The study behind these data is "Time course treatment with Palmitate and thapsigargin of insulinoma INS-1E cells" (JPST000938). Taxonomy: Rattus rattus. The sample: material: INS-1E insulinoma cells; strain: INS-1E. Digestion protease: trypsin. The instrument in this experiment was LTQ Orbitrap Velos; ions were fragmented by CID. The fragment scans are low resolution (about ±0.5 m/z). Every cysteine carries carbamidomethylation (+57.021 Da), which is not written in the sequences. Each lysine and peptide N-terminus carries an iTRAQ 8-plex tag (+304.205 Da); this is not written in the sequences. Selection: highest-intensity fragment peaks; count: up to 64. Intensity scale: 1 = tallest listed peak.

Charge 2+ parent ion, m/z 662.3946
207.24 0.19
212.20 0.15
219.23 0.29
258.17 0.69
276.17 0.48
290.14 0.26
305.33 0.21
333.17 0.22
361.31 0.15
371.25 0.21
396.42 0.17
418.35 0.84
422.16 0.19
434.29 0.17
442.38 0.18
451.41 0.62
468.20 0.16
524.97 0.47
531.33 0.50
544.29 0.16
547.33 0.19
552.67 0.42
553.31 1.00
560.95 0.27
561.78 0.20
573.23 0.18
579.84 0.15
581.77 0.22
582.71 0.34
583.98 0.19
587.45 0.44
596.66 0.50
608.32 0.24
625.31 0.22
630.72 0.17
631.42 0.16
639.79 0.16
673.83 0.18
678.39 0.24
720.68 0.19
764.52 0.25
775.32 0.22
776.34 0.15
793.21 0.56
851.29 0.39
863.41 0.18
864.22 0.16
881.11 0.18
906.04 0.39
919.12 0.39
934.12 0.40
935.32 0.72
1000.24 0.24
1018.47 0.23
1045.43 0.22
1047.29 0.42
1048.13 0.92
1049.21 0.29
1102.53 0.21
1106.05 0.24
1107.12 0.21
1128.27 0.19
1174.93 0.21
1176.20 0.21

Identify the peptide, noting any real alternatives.
* ILFGEALGSL	99%

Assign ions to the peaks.
y2 (219.23) | y3 (276.17) | y4-H2O (371.25) | b1 (418.35) | b2 (531.33) | b3 (678.39) | y8-H2O (775.32) | y8 (793.21) | b6 (935.32)

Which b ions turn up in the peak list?
b1, b2, b3 and b6.

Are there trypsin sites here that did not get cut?
No site was missed.

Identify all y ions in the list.
y2, y3 and y8.

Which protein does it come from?
Phosphatidylserine decarboxylase proenzyme, mitochondrial (Pisd, D3ZAW2, Rattus norvegicus), residues 397 to 406.